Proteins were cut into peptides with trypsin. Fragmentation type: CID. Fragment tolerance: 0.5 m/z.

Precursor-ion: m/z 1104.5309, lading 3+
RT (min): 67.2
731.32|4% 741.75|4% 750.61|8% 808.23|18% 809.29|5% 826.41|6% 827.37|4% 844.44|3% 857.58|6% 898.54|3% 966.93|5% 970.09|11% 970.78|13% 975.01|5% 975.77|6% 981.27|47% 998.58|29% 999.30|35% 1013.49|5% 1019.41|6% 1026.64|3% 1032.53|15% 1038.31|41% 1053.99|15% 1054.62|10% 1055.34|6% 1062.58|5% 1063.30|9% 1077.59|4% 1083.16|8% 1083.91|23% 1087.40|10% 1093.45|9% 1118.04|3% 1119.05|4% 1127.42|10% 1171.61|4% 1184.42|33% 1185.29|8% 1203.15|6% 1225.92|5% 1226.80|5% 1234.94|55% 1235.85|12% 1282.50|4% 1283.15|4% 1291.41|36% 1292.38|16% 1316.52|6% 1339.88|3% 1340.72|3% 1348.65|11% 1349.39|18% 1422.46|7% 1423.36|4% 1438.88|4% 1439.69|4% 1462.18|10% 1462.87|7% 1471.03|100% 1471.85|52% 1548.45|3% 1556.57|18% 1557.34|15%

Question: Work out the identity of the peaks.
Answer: 898.54 y7, 1013.49 y8 +D, 808.23 y13^2+, 857.58 y14^2+ +V, 970.09 y16^2+ +PQ, 998.58 y17^2+ +G, 1062.58 y18^2+ +Q, 1127.42 y19^2+ +E, 1184.42 y20^2+ +N, 1234.94 y21^2+ +T, 1291.41 y22^2+ +L, 1348.65 y23^2+ +D, 1422.46 y24^2+ +F, 1471.03 y25^2+ +P, 981.27 y25^3+, 1556.57 y27^2+ +GN, 1038.31 y27^3+, 731.32 b7, 844.44 b8 +L, 1316.52 b12, 826.41 b8-H2O, 1171.61 b11-NH3, 1053.99 y18-NH3^2+ or y18-H2O^2+, 1462.18 y25-NH3^2+ or y25-H2O^2+

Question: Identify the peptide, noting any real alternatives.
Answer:
- TVGNPFDLTNEQGPQVDQEQTDKIM[+15.9949]SYIK 99%

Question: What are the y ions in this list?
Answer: y7, y8, y13, y14, y16, y17, y18, y19, y20, y21, y22, y23, y24, y25 and y27.

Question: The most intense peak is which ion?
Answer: m/z 1471.03 = y25^2+; the last 25 residues (PFDLTNEQGPQVDQEQTDKIMSYIK), charge 2+.